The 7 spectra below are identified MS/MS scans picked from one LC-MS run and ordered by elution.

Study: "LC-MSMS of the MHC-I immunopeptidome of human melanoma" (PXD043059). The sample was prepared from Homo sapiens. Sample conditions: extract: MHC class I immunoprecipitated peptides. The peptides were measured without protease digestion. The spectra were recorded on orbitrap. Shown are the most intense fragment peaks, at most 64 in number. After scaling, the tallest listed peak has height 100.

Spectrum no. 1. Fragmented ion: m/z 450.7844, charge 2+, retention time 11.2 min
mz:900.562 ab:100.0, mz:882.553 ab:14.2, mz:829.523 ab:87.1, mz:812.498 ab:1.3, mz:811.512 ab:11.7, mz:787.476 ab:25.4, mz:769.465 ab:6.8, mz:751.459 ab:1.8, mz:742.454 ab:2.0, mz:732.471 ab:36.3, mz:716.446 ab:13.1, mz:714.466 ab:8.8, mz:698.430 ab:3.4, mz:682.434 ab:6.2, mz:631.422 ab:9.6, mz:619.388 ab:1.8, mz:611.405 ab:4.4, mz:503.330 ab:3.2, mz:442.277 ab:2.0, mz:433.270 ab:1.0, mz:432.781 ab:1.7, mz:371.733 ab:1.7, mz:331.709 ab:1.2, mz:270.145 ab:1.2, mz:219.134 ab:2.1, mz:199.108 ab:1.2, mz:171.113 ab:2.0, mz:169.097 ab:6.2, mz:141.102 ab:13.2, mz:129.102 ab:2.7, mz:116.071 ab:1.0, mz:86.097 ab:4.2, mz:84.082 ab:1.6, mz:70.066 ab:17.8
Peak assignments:
mz,ion
70.066,Imm-P
84.082,Imm-K-NH3
86.097,Imm-L/I
141.102,a2
169.097,b2
171.113,int(PT-CO)
199.108,int(PT)
219.134,y2
270.145,b3
442.277,precursor-NH3(2+)
503.330,y4
631.422,y5
682.434,b6
698.430,int(PTKRKS)
714.466,y6-H2O
732.471,y6
751.459,b7-H2O
769.465,b7
811.512,y7-H2O
812.498,y7-NH3
829.523,y7
900.562,precursor
Suggested sequence: APTKRKSL (0.99)
Mods: none
Organism: Homo sapiens
Order not fixed by the main ion series: R5-K6

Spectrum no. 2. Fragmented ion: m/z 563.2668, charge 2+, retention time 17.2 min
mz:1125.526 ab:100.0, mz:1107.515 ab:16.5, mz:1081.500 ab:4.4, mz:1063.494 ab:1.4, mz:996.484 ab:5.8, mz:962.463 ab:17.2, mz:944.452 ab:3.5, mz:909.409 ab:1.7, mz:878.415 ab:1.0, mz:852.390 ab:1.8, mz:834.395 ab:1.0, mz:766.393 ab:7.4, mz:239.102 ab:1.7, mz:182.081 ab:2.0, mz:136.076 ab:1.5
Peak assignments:
mz,ion
136.076,Imm-Y
182.081,y1
239.102,y2
766.393,y6
878.415,y7-NH3
944.452,b8
996.484,y8
1125.526,precursor
Suggested sequence: ETERRNTGY (0.90)
Mods: none
Organism: Homo sapiens
Order not fixed by the main ion series: T2-E3, R4-T7

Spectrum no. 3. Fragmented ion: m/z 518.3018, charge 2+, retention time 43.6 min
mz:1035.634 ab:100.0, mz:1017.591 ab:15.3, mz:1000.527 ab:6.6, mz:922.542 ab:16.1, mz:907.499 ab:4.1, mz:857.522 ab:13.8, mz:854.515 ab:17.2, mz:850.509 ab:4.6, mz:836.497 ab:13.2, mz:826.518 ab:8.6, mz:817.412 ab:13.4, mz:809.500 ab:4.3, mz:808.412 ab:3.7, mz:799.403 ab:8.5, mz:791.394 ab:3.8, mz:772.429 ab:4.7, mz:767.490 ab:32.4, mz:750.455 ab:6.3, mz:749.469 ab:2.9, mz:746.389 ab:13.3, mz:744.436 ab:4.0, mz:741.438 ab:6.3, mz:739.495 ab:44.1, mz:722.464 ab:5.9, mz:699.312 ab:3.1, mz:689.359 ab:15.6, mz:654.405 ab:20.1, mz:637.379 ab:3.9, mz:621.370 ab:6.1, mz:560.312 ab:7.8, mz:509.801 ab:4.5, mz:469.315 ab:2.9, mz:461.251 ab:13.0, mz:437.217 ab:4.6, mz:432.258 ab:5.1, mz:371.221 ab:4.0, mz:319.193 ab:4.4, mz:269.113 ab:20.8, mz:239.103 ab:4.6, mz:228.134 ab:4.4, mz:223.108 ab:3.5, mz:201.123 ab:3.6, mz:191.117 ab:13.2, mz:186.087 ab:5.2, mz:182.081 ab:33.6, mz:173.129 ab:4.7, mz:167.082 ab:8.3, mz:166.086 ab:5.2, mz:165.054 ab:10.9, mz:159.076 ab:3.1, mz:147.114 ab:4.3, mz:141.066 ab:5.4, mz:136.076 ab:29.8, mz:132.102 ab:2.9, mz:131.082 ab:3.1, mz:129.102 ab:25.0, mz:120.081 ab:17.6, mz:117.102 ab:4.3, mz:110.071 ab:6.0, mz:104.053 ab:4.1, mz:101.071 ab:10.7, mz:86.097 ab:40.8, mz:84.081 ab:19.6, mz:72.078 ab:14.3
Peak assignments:
mz,ion
84.081,Imm-K-NH3
86.097,Imm-L/I
101.071,Imm-Q
136.076,Imm-Y
182.081,y1
269.113,y2
319.193,b6-NH3(2+)
637.379,b6-NH3
654.405,b6
739.495,a7
767.490,b7
854.515,b8
907.499,y8
Suggested sequence: KLRAGQLSY (0.99)
Mods: none
Organism: Homo sapiens
Order not fixed by the main ion series: L2-Q6

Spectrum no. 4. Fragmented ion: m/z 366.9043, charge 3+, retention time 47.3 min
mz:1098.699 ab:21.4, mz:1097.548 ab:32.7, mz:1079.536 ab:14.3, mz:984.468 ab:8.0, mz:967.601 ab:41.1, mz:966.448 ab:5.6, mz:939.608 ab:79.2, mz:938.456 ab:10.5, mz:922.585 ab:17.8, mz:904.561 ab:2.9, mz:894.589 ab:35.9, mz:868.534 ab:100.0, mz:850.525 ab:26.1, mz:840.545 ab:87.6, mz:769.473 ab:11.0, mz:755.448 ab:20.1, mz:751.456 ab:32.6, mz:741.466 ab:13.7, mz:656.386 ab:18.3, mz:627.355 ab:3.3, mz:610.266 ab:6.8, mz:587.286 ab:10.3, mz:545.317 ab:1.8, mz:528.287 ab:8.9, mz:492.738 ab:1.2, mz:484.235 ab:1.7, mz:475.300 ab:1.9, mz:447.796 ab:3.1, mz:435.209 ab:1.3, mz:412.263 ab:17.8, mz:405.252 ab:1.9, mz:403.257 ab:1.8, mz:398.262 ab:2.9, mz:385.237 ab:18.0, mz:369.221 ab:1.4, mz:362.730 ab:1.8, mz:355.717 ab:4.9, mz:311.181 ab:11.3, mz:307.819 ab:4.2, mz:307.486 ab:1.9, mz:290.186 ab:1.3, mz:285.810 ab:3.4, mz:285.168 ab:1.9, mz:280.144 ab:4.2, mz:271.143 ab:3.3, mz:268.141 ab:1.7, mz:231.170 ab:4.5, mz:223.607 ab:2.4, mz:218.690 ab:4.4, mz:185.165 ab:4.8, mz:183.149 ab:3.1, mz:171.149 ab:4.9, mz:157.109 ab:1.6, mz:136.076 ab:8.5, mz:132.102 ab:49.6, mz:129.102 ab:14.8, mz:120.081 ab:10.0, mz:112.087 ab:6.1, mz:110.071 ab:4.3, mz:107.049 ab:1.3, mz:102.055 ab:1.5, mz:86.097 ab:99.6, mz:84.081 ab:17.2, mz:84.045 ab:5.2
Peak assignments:
mz,ion
84.045,Imm-Q-NH3
84.081,Imm-K-NH3
86.097,Imm-L/I
112.087,Imm-R-NH3
132.102,y1
231.170,y2
268.141,b2-NH3
285.168,b2
385.237,b6(2+)
475.300,b8-H2O(2+)
528.287,b4
656.386,b5
751.456,b6-H2O
769.473,b6
840.545,a7
850.525,b7-H2O
868.534,b7
939.608,a8
967.601,b8
1098.699,precursor
Suggested sequence: RQKDKLVVL (0.99)
Mods: none
Organism: Homo sapiens
Order not fixed by the main ion series: R1-Q2, K3-D4

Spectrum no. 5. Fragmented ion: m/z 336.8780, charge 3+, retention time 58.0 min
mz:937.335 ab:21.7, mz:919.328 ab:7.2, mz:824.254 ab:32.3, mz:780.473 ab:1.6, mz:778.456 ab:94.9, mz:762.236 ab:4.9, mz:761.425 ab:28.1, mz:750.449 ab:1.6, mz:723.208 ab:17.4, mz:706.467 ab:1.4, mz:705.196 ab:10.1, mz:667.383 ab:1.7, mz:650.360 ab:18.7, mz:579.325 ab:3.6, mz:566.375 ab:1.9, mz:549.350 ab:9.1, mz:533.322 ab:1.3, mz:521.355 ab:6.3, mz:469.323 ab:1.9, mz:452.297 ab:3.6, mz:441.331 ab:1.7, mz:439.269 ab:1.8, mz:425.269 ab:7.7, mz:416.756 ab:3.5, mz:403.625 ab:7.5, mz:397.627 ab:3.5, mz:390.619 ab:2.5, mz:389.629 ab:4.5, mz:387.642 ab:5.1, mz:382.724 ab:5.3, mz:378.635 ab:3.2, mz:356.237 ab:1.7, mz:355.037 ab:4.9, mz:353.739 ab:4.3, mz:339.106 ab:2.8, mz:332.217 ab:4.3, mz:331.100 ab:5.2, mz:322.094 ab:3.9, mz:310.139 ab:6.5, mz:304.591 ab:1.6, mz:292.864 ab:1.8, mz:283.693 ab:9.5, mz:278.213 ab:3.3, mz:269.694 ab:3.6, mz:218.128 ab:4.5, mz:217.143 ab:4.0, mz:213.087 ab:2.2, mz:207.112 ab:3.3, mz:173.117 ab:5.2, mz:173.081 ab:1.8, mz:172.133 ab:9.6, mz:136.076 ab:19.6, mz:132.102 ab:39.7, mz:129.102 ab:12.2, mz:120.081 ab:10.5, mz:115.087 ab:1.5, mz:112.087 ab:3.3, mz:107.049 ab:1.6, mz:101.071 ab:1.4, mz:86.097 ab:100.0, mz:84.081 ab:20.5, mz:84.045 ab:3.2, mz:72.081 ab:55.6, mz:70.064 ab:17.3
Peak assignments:
mz,ion
70.064,Imm-P
72.081,Imm-V
84.081,Imm-K-NH3
86.097,Imm-L/I
112.087,Imm-R-NH3
132.102,y1
213.087,int(PD)
283.693,b5(2+)
310.139,int(PPD)
332.217,b6(2+)
356.237,b3
439.269,b8(2+)
441.331,a4
452.297,b4-NH3
469.323,b4
549.350,b5-NH3
566.375,b5
761.425,b7-NH3
778.456,b7
Suggested sequence: KARLPPDVL (0.99)
Mods: none
Organism: Homo sapiens
Order not fixed by the main ion series: K1-R3

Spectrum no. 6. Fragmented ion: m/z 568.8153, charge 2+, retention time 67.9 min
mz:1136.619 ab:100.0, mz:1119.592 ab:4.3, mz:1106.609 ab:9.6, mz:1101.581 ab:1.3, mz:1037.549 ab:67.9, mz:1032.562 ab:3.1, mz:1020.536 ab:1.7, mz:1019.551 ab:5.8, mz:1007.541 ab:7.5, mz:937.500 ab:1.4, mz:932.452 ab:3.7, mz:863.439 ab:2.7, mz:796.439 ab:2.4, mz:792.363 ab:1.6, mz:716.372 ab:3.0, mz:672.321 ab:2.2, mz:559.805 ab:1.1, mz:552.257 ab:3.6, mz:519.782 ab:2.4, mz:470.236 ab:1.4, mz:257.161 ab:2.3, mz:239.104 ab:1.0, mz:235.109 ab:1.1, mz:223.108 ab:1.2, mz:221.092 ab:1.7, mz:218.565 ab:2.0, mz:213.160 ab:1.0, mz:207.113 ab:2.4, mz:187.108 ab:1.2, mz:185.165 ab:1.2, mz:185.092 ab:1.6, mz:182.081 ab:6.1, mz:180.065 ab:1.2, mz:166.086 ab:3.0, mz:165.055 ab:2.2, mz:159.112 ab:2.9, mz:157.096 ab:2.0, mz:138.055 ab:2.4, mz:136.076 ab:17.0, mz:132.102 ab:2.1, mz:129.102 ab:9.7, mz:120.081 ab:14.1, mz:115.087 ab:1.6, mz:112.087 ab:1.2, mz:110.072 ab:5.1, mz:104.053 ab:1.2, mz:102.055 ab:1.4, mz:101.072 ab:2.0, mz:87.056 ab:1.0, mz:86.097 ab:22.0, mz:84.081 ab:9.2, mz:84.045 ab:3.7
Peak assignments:
mz,ion
84.045,Imm-E-H2O
102.055,Imm-E
112.087,Imm-R-NH3
120.081,Imm-F
157.096,a2
185.092,b2
257.161,y2-NH3
470.236,b4
559.805,precursor-H2O(2+)
716.372,b6
796.439,y6
863.439,b7
1019.551,b8
1032.562,y8-NH3
1136.619,precursor
Suggested sequence: SPREVFFRV (0.90)
Mods: none
Organism: Homo sapiens
Order not fixed by the main ion series: S1-P2, V5-F6

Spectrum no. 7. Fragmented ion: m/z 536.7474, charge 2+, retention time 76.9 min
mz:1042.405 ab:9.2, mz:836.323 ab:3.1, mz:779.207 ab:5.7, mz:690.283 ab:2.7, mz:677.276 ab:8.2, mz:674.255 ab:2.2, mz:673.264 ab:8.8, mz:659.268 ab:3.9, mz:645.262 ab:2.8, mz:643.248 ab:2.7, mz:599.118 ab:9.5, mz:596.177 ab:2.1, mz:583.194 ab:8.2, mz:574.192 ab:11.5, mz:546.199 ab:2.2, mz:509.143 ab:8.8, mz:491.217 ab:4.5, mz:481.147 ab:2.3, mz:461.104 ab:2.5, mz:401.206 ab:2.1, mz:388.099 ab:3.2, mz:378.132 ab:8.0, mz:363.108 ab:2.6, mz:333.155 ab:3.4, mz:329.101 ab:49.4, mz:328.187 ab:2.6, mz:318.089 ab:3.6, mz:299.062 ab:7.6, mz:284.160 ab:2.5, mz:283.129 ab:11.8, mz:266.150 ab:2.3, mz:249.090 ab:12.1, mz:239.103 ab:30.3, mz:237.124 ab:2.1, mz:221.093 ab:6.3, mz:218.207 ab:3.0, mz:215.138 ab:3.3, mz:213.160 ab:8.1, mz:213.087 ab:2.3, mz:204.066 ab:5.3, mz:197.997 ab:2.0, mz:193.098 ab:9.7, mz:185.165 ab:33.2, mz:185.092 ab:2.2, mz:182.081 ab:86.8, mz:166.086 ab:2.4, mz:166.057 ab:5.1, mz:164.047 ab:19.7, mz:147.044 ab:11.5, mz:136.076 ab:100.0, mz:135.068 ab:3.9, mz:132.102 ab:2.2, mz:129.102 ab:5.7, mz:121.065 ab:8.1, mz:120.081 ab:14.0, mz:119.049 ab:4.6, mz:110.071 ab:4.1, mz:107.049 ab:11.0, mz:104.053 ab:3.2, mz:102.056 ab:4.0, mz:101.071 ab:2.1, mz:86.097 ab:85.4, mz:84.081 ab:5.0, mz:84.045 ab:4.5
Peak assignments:
mz,ion
84.045,Imm-E-H2O
86.097,Imm-L/I
102.056,Imm-E
104.053,Imm-M
136.076,Imm-Y
182.081,y1
185.092,b2-CH4SO
215.138,int(LT)
221.093,a2
249.090,b2
283.129,y2
378.132,b3
401.206,int(ADLT)
491.217,b4
659.268,b6-H2O
677.276,b6
Suggested sequence: M(ox)TEIADLTY (0.99)
Mods: oxidation on M1
Organism: Homo sapiens
Order not fixed by the main ion series: M1-T2, A5-D6